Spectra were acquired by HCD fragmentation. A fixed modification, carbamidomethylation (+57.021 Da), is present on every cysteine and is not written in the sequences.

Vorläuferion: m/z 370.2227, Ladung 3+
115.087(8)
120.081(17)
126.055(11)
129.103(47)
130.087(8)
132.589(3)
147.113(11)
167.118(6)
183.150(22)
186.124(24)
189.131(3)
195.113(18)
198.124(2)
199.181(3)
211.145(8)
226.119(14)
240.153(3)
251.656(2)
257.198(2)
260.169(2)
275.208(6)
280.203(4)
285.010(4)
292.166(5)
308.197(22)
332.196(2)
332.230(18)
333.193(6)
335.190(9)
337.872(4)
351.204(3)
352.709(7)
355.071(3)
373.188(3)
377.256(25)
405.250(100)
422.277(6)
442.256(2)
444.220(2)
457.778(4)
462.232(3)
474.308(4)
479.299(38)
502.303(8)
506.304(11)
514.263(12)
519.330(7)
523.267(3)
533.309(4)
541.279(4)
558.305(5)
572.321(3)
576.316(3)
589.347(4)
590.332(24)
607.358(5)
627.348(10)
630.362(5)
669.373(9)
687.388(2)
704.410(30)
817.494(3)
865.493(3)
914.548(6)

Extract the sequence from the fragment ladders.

A neutral mass of 1107.646 Da follows from the precursor at m/z 370.2227 with charge 3+.

y series, reading in from the C-terminus, initial value water plus a proton (19.018):
y1 147.113: +128.095 = K
y2 275.208: +128.095 = K
y3 332.230: +57.022 = G
y4 479.299: +147.069 = F
y5 607.358: +128.059 = Q
y6 704.410: +97.052 = P
y7 817.494: +113.084 = L/I
y8 914.548: +97.054 = P
Whole peptide (MH+) minus the last y ion: 194.11 = a mass that would fit P + P

Starting from a proton (1.007), the b series reads from the N-terminus:
b2 195.113: +194.106 = a mass that would fit P + P
b3 292.166: +97.053 = P
b4 405.250: +113.084 = L/I
b5 502.303: +97.053 = P
b6 630.362: +128.059 = Q

Partial sequence: [gap 194.106]PLPQFGKK. Read L as L or I.

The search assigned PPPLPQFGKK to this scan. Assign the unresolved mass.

194.106 = PP (calculated 194.106)
Whole peptide: calculated 1107.644 Da, measured 1107.646.

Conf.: 0.99
Ion assignments: 405.250 b4; 129.103 y1-18; 479.299 y4; 704.410 y6; 377.256 a4; 186.124 internal GK; 590.332 y5-17; 308.197 internal PPL; 183.150 internal PL-28; 332.230 y3; 195.113 b2; 120.081 immonium F; 226.119 internal PQ; 147.113 y1; 506.304 y9^2; 211.145 internal PL; 130.087 y1-17; 502.303 b5; 352.709 y6^2; 914.548 y8; 333.193 internal FGK; 275.208 y2; 167.118 a2; 558.305 internal PQFGK; 292.166 b3; 630.362 b6; 607.358 y5; 533.309 internal PPLPQ; 337.872 y9^3; 457.778 y8^2; 474.308 a5; 373.188 internal PQF; 817.494 y7; 240.153 y4^2; 257.198 y2-18; 687.388 y6-17; 198.124 internal PQ-28